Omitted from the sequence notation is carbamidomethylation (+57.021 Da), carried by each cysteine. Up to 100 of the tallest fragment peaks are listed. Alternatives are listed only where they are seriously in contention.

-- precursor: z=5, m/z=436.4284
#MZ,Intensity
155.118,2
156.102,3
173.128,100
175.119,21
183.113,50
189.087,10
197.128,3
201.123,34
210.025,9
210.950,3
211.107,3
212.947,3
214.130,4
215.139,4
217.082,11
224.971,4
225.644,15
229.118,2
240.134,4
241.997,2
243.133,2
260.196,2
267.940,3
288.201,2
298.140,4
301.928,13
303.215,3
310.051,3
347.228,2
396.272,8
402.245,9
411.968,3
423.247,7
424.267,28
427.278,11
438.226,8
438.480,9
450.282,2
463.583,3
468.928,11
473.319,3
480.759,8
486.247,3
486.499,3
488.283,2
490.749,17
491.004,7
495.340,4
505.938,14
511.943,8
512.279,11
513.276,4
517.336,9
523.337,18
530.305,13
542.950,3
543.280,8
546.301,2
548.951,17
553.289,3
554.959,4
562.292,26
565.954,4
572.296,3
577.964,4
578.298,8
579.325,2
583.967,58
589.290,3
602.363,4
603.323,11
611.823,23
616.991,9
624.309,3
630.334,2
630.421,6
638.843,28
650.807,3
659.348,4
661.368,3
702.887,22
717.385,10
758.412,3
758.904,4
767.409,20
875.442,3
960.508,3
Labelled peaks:
y1 +R 175.119
y2 +K 303.215
y3 +F 450.282
y3++ 225.644
y4 +E 579.325
y8++ 546.301
y9++ +N 603.323
y10++ +A 638.843
y11++ +K 702.887
y11+++ 468.928
y12++ +E 767.409
y12+++ 511.943
y13+++ +E 554.959
y14++ +S 875.442
y14+++ 583.967
y15+++ +V 616.991
b2 +SL 201.123
y10-NH3++ 630.334
y12-H2O++ 758.412
y12-NH3++ 758.904
b2-H2O 183.113
a2 173.128
int SE-CO 189.087
int EV-H2O 211.107
int LE-CO 215.139
int SE 217.082
int EV 229.118
int LE 243.133
int QRVE 513.276
y12+++ M+1 512.279
Likeliest peptide: SLEVSEEKANQRVEEFKR (confident)
Elemental formula: C92H152N28O33 | Theoretical neutral mass: 2177.1077 Da | Share of listed intensity explained: 54% | Bonds covered: 13 of 17 | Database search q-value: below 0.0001 | Protein: Tropomyosin-2 (Tm2, P09491) | Protein positions: 206-223 | Taxon: Drosophila melanogaster
Probable second peptide in the scan: RGPLVVYDKDEGLRK/4 at m/z 437.00, with b2 214.130, b4 424.267, y4 473.319, b5 523.337, y5 602.363, y6 717.385, y8 960.508

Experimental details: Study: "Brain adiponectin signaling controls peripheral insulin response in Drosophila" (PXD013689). Taxon: Drosophila melanogaster. Recorded for this sample: material: whole larvae lysate; extract: anti-Myc immunoprecipitation. Proteins were digested with trypsin. Spectrometer: Q Exactive.